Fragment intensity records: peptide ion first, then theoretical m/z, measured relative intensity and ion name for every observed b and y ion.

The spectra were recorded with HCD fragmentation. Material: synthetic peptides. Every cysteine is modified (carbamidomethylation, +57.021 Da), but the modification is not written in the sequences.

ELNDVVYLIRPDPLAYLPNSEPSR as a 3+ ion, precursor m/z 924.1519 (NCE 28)
175.119	10	y1
243.134	69	b2
357.177	10	b3
393.691	16	y7(2+)
472.204	32	b4
571.272	18	b5
786.374	96	y7
833.404	17	b7
856.442	29	y15(2+)
899.458	19	y8
912.984	36	y16(2+)
969.526	27	y17(2+)
1051.057	100	y18(2+)
1100.592	90	y19(2+)
1150.126	18	y20(2+)
1207.639	14	y21(2+)
1264.661	83	y22(2+)
1343.695	20	y12

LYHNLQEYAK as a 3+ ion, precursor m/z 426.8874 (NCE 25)
147.113	26	y1
191.110	1	y3(2+)
207.610	1	b3(2+)
218.150	25	y2
255.632	1	y4(2+)
264.632	6	b4(2+)
277.155	2	b2
319.661	3	y5(2+)
321.174	12	b5(2+)
376.203	4	y6(2+)
381.213	37	y3
385.203	11	b6(2+)
414.214	15	b3
449.725	4	b7(2+)
501.754	42	y8(2+)
510.256	79	y4
528.257	38	b4
531.256	1	b8(2+)
566.775	4	b9(2+)
583.285	100	y9(2+)
638.314	29	y5
641.341	24	b5
751.398	7	y6
769.399	5	b6
865.441	23	y7
898.442	5	b7
1061.505	1	b8

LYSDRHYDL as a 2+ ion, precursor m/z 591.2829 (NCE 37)
132.102	4	y1
247.129	8	y2
277.155	9	b2
386.690	5	b6(2+)
453.209	2	y7(2+)
468.222	3	b7(2+)
525.736	8	b8(2+)
534.741	9	y8(2+)
547.251	11	y4
635.315	22	b5
703.352	20	y5
772.374	22	b6
818.379	10	y6
905.411	100	y7
935.437	4	b7
1050.464	9	b8
1068.474	57	y8